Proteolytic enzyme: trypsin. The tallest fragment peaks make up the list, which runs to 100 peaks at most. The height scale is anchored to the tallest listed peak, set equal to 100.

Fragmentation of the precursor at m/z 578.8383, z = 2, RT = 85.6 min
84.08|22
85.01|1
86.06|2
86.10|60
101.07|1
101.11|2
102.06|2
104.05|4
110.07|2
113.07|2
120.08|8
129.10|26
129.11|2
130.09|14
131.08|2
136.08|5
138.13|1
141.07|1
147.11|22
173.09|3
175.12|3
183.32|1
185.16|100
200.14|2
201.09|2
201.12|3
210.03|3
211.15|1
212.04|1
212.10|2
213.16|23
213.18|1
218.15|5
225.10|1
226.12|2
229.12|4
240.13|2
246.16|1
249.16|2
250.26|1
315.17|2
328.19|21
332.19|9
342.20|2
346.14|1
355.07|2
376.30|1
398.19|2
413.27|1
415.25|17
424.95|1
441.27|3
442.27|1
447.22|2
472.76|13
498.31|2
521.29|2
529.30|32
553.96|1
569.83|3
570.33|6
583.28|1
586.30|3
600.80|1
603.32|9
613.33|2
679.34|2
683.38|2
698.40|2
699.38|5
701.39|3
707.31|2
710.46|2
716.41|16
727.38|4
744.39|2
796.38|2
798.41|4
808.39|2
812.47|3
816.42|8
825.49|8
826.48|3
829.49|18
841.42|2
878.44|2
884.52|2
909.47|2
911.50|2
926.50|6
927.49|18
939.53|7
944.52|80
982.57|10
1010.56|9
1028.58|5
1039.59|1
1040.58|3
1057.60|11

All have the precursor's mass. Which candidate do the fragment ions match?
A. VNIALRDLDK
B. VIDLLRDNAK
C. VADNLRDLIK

B: VIDLLRDNAK.

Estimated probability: 0.99
Fragment ions: 84.08 (imm(K-NH3)); 86.10 (imm(L/I)); 101.11 (imm(K)); 129.10 (y1-H2O); 129.11 (imm(R)); 130.09 (y1-NH3); 147.11 (y1); 185.16 (a2); 200.14 (y2-H2O); 201.12 (y2-NH3); 213.16 (b2); 218.15 (y2); 229.12 (ID internal); 315.17 (y3-NH3); 328.19 (b3); 332.19 (y3); 342.20 (IDL internal); 413.27 (a4); 415.25 (y7²⁺); 441.27 (b4); 447.22 (y4); 472.76 (y8²⁺); 498.31 (DLLR internal); 529.30 (y9²⁺); 569.83 (p-H2O²⁺); 570.33 (p-NH3²⁺); 586.30 (y5-NH3); 603.32 (y5); 698.40 (y6-H2O); 699.38 (y6-NH3); 710.46 (b6); 716.41 (y6); 812.47 (y7-NH3); 825.49 (b7); 829.49 (y7); 926.50 (y8-H2O); 927.49 (y8-NH3); 939.53 (b8); 944.52 (y8); 982.57 (a9); 1010.56 (b9); 1039.59 (y9-H2O); 1040.58 (y9-NH3); 1057.60 (y9)